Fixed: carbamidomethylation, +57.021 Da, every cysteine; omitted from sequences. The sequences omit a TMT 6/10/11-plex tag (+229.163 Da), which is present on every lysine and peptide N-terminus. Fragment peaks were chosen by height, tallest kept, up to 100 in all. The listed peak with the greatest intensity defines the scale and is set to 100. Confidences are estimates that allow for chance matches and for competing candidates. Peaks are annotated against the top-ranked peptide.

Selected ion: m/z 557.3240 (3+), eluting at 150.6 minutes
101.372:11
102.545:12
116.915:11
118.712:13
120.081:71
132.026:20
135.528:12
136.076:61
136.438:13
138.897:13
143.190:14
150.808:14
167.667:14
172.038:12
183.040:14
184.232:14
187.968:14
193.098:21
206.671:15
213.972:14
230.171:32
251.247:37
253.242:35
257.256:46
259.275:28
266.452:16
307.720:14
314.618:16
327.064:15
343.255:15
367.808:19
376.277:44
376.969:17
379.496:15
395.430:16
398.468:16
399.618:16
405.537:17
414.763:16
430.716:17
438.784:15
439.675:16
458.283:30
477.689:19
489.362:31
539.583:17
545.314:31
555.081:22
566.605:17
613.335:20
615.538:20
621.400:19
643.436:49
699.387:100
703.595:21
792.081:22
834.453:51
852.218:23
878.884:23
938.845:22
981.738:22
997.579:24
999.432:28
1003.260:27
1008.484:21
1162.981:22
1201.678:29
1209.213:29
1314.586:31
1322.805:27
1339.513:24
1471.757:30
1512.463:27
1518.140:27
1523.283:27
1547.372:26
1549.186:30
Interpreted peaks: [(120.081, "Imm-F"), (136.076, "Imm-Y"), (230.171, "cleaved tag"), (343.255, "b1"), (376.277, "y1"), (458.283, "b2"), (489.362, "y2"), (545.314, "b3"), (643.436, "y4-18"), (699.387, "b5")]
Possible peptides: {"IDSPGYFATLK": "98%"}
Mods: only the fixed ones | Elemental formula: C73[13C]8H126N14[15N]2O21 | Theoretical neutral mass: 1668.9493 Da | Mass error: +0.5 ppm | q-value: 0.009 | Protein's organism: Mytilus galloprovincialis

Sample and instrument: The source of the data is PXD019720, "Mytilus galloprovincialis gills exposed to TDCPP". Material from Mytilus galloprovincialis was analysed. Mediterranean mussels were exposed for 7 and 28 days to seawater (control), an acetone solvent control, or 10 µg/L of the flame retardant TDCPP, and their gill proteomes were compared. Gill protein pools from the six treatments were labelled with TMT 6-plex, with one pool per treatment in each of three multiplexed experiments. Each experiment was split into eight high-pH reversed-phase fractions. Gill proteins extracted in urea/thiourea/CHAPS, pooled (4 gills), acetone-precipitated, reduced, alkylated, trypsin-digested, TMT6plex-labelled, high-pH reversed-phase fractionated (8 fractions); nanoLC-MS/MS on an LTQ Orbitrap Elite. Recorded for this sample: run type: fraction series; material: gills; mixed conditions: control, solvent control (acetone) and TDCPP 10 µg/L at 7 and 28 days; extract: high pH reversed-phase peptide fraction; fraction: fraction 6. Proteins were proteolysed with trypsin. Instrument for these spectra: LTQ Orbitrap Elite.